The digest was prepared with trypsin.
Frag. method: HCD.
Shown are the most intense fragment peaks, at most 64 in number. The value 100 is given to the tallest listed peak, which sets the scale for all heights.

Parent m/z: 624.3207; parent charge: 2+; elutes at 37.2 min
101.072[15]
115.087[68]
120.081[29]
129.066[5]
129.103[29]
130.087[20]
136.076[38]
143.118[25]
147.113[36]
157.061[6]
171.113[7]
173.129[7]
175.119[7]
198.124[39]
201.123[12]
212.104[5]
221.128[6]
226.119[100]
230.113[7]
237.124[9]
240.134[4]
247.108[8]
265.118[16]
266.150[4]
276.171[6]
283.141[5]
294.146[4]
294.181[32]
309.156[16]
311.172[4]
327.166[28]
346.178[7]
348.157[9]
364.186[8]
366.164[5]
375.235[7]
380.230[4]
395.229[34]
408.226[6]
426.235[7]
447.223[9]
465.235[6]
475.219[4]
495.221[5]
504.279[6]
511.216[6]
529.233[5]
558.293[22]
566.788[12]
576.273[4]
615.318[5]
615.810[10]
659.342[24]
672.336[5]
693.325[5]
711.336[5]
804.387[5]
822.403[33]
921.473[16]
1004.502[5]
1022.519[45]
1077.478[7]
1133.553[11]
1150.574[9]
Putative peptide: PQTVYTYTFK [very high, 99%]
Modified residues: none
Molecular formula: C60H86N12O17
Monoisotopic mass: 1246.6234 Da
Matched intensity: 78%
Cleavages seen: 9 of 9
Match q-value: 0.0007
Observed mass: 1246.627 Da
Cleavage: one end was not made by the enzyme
Fragment assignments: 147.113 = y1, 294.181 = y2, 395.229 = y3, 558.293 = y4, 659.342 = y5, 822.403 = y6, 921.473 = y7, 1022.519 = y8, 1150.574 = y9, 226.119 = b2, 327.166 = b3, 426.235 = b4, 129.103 = y1-H2O, 130.087 = y1-NH3, 276.171 = y2-H2O, 804.387 = y6-H2O, 1004.502 = y8-H2O, 1133.553 = y9-NH3, 566.788 = y9-H2O^2, 309.156 = b3-H2O, 408.226 = b4-H2O, 672.336 = b6-H2O, 198.124 = a2, 615.318 = prec-H2O^2, 615.810 = prec-NH3^2, 173.129 = TV-CO internal, 201.123 = TV internal, 212.104 = QT-H2O internal, 230.113 = QT internal, 237.124 = YT-CO internal, 247.108 = YT-H2O internal, 265.118 = YT internal, 346.178 = TVY-H2O internal, 348.157 = TYT-H2O internal, 364.186 = TVY internal, 366.164 = TYT internal, 465.235 = TVYT internal, 529.233 = YTYT internal, 101.072 = imm(Q), 120.081 = imm(F), 136.076 = imm(Y)